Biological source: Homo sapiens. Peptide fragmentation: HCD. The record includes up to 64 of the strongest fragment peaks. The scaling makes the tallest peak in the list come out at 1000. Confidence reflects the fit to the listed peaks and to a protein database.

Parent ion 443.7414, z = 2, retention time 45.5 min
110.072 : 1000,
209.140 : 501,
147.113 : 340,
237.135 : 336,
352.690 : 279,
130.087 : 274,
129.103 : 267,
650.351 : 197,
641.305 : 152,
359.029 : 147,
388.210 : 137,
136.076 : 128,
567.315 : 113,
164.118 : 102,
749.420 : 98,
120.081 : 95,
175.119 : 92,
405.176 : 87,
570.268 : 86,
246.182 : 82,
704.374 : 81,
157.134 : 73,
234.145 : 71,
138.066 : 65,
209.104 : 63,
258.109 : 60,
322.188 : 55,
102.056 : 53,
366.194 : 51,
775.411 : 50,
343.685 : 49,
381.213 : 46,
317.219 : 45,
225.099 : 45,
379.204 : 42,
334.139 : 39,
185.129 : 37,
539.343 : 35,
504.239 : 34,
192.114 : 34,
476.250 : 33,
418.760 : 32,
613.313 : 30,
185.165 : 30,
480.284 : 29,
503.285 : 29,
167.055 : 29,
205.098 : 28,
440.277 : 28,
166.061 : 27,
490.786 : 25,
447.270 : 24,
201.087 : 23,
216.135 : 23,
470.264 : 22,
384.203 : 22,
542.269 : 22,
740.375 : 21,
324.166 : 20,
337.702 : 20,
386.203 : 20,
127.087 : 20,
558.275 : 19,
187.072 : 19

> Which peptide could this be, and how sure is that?
HVFGQ[+0.9840]AVK
Reliability: near certain
Next best: none found

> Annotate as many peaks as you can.
110.072,immonium H
120.081,immonium F
129.103,y_1-H2O
130.087,y_1-NH3
147.113,y_1
187.072,int GQ[+0.9840]
201.087,int Q[+0.9840]A
205.098,int FG
209.140,a_2
237.135,b_2
246.182,y_2
258.109,int GQ[+0.9840]A
317.219,y_3
334.139,int FGQ[+0.9840]
366.194,b_3-H2O
384.203,b_3
405.176,int FGQ[+0.9840]A
503.285,y_5
542.269,a_5
570.268,b_5
613.313,a_6
641.305,b_6
650.351,y_6
740.375,b_7
749.420,y_7